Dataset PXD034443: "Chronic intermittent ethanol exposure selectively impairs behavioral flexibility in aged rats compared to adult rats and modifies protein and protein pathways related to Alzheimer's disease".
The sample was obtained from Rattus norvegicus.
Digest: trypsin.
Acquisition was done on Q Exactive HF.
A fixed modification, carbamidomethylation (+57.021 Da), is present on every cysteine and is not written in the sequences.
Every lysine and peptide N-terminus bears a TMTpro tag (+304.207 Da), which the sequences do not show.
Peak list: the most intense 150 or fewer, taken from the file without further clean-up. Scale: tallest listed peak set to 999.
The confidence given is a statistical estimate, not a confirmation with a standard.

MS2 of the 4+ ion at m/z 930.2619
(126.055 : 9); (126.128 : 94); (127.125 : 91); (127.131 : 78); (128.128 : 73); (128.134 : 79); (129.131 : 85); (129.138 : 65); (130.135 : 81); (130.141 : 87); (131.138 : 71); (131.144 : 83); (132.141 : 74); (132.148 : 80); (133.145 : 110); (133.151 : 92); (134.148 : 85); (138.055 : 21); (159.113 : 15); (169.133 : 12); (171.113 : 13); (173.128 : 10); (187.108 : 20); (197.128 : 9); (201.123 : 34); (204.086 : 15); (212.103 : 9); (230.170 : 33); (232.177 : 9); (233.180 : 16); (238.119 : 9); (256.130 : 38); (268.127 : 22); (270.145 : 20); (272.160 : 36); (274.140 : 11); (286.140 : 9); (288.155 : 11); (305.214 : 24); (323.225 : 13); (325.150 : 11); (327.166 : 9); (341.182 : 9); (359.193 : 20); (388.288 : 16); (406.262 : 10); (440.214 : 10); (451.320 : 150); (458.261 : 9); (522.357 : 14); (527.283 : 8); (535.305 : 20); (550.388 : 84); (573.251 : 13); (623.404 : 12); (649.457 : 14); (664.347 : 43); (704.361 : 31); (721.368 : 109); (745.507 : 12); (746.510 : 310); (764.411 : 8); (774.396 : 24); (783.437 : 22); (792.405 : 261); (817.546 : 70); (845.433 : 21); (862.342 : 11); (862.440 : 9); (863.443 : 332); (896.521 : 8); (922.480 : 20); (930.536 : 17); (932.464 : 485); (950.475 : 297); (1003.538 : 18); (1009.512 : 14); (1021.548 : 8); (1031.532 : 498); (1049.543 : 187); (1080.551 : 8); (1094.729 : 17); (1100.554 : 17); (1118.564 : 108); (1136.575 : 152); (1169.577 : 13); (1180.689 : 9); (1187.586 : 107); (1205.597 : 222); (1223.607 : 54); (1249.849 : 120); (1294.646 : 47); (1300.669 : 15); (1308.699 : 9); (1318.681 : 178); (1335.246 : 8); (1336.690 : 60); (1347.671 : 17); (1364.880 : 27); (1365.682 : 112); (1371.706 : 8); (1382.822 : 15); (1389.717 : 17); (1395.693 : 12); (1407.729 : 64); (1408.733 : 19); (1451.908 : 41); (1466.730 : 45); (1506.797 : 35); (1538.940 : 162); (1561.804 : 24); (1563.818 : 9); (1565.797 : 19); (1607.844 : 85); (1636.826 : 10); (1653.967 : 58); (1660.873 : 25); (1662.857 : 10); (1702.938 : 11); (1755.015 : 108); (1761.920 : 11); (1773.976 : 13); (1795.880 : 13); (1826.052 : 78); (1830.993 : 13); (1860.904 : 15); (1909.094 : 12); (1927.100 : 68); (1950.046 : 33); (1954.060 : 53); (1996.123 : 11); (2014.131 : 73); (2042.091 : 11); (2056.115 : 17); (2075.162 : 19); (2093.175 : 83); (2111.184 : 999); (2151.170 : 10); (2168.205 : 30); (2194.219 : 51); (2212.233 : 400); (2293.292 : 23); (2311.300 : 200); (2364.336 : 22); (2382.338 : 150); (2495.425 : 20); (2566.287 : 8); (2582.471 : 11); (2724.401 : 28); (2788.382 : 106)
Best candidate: TEEGAASVSSLAVTPSTATDSSDKAPVVK
Estimated confidence: 0.99
Modified residues: only the fixed ones
Elemental formula: C141[13C]21H272N34[15N]6O57
Monoisotopic mass: 3717.0142 Da
Share of listed intensity explained: 86%
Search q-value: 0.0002
Stretches of unproven order: none
Annotation: 126.128 -> tag reporter, 127.125 -> tag reporter, 127.131 -> tag reporter, 128.128 -> tag reporter, 128.134 -> tag reporter, 129.131 -> tag reporter, 129.138 -> tag reporter, 130.135 -> tag reporter, 130.141 -> tag reporter, 131.138 -> tag reporter, 131.144 -> tag reporter, 132.141 -> tag reporter, 132.148 -> tag reporter, 133.145 -> tag reporter, 133.151 -> tag reporter, 134.148 -> tag reporter, 159.113 -> int(SV-CO), 169.133 -> int(PV-CO), 171.113 -> int(AV), 173.128 -> int(SL-CO), 187.108 -> int(SV), 197.128 -> int(PV), 201.123 -> int(SL), 256.130 -> int(SVS-H2O), 268.127 -> int(TPS-H2O), 270.145 -> int(SSL-H2O), 272.160 -> int(SLA), 274.140 -> int(SVS), 286.140 -> int(TPS), 288.155 -> int(SSL), 305.214 -> intact tag, 359.193 -> int(SSLA), 406.262 -> b1, 451.320 -> y1, 535.305 -> b2, 550.388 -> y2, 573.251 -> int(PSTATD), 649.457 -> y3, 664.347 -> b3, 721.368 -> b4, 746.510 -> y4, 764.411 -> a5, 774.396 -> b5-H2O, 792.405 -> b5, 817.546 -> y5, 845.433 -> b6-H2O, 863.443 -> b6, 922.480 -> a7, 932.464 -> b7-H2O, 950.475 -> b7, 1021.548 -> a8, 1031.532 -> b8-H2O, 1049.543 -> b8, 1118.564 -> b9-H2O, 1136.575 -> b9, 1205.597 -> b10-H2O, 1223.607 -> b10, 1249.849 -> y6, 1308.699 -> a11, 1318.681 -> b11-H2O, 1335.246 -> y21++, 1336.690 -> b11, 1364.880 -> y7, 1389.717 -> b12-H2O, 1407.729 -> b12, 1408.733 -> b12 isotope, 1451.908 -> y8, 1506.797 -> b13, 1538.940 -> y9, 1607.844 -> b14, 1653.967 -> y10, 1755.015 -> y11, 1826.052 -> y12, 1909.094 -> y13-H2O, 1927.100 -> y13, 1996.123 -> y14-H2O, 2014.131 -> y14, 2093.175 -> y15-H2O, 2111.184 -> y15, 2194.219 -> y16-H2O, 2212.233 -> y16, 2293.292 -> y17-H2O, 2311.300 -> y17, 2364.336 -> y18-H2O, 2382.338 -> y18, 2495.425 -> y19, 2582.471 -> y20